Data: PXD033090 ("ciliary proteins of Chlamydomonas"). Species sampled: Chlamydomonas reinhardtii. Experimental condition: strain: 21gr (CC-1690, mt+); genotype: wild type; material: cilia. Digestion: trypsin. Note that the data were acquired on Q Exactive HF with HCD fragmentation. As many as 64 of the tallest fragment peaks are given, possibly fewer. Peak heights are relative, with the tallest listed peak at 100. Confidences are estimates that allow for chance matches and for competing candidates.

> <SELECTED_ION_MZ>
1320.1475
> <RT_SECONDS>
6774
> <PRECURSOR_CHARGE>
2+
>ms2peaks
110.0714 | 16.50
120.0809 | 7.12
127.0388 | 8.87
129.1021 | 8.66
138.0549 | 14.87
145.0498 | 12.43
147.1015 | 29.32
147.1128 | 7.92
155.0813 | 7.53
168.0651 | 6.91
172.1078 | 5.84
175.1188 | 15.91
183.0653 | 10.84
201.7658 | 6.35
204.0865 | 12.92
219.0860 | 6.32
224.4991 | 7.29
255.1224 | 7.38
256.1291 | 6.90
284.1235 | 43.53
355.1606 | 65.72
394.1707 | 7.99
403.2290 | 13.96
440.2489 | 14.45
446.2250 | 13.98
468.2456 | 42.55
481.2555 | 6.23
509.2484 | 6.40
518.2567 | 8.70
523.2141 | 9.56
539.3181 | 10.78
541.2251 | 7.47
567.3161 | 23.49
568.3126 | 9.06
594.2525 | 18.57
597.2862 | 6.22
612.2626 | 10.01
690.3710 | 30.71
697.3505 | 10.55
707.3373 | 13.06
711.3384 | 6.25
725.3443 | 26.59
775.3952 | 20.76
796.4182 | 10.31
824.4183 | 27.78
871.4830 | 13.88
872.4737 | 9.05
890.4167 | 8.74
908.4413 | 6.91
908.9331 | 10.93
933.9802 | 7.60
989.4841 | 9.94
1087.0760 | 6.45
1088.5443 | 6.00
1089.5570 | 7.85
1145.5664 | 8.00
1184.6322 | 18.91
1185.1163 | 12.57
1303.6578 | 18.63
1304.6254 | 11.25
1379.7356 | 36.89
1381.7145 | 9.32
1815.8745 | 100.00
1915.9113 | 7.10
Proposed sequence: EGAPGEALVPGSGVDSAGVVDSAVDVER
Confidence: very strong, 99%
Competing matches: none found
Modified residues: none
Formula: C110H179N31O44
Protein: PAS domain-containing protein (CHLRE_08g362100v5, A0A2K3DGM5)
Protein's organism: Chlamydomonas reinhardtii
Precursor neutral mass: 2638.280 Da
Ions assigned: 175.1188 = y1, 403.2290 = y3, 518.2567 = y4, 775.3952 = y7, 890.4167 = y8, 989.4841 = y9, 1088.5443 = y10, 1145.5664 = y11, 1303.6578 = y13, 1815.8745 = y19, 908.4413 = y19²⁺, 355.1606 = b4, 541.2251 = b6, 612.2626 = b7, 725.3443 = b8, 824.4183 = b9, 394.1707 = b5-H2O, 523.2141 = b6-H2O, 594.2525 = b7-H2O, 707.3373 = b8-H2O, 697.3505 = a8, 796.4182 = a9, 155.0813 = int PG, 284.1235 = int PGE, 468.2456 = int PGEAL, 567.3161 = int PGEALV, 1089.5570 = y10 isotope